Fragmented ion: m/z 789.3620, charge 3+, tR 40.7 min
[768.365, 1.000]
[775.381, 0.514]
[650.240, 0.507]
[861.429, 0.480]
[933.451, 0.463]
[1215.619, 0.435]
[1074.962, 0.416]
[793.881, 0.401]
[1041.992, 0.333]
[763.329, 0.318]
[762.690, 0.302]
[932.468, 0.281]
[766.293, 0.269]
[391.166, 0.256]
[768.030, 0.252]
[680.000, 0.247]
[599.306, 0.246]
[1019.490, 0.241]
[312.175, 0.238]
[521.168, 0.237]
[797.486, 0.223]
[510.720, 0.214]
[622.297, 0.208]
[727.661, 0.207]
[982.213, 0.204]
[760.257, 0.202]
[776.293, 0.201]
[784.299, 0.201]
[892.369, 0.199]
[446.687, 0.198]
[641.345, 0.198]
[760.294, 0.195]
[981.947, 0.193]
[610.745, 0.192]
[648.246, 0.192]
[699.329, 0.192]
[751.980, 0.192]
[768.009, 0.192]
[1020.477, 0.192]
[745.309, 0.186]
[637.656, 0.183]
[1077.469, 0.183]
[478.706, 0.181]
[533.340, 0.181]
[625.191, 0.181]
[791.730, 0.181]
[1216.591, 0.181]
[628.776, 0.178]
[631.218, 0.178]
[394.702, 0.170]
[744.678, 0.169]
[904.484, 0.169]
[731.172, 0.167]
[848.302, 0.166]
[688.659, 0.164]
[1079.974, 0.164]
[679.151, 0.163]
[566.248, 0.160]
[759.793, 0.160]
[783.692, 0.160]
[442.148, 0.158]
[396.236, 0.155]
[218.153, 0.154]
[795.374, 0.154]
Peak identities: 218.153 (y2+); 775.381 (y7+); 932.468 (y16++); 650.240 (b5+); 763.329 (b6+); 892.369 (b7+); 446.687 (b7++); 510.720 (b8++); 1074.962 (b18++); 699.329 (b6-CH4SO+); 745.309 (b6-H2O+); 768.030 (parent-CH4SO+++); 783.692 (parent-NH3+++)
Top candidate: HM(ox)M(ox)AFIEQEANEKAEEIDAK
Estimated confidence: 0.90
Modifications: oxidation on M2 and oxidation on M3 | Formula: C99H156N26O37S2 | Mass error: +3.2 ppm | Share of listed intensity explained: 23% | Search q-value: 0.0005 | Residues whose order the peaks leave open: H1-A4, E9-K13, A14-D18, A19-K20

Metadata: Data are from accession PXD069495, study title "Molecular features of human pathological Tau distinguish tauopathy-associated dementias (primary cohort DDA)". Material from Homo sapiens was analysed. The sample: material: cerebral cortex; clinical group: chronic traumatic encephalopathy; extract: sarkosyl-insoluble fraction. The protein sample was treated with trypsin for digestion. Measured on timsTOF Pro.